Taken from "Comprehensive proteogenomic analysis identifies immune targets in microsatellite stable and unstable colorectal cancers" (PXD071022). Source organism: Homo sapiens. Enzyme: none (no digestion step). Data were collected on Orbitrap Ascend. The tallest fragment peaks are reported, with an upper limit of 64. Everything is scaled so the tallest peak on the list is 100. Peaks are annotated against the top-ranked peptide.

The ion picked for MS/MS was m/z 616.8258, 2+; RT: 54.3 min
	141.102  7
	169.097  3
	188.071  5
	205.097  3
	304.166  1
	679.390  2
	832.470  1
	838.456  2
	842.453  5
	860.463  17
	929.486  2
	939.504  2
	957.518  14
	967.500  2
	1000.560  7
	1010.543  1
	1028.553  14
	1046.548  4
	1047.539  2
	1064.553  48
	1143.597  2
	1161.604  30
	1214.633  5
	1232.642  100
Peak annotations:
205.10  y1
304.17  y2
838.46  y6
967.50  y7
1064.55  y8
1161.60  y9
169.10  b2
679.39  b6
842.45  b7
929.49  b8
1028.55  b9
1046.55  y8-18
1143.60  y9-18
1010.54  b9-18
141.10  a2
1000.56  a9
1232.64  precursor
Sequence: APPERKYSVW
P(correct): 99%
PTMs: none; Explained intensity: 84%; Observed mass: 1231.637 Da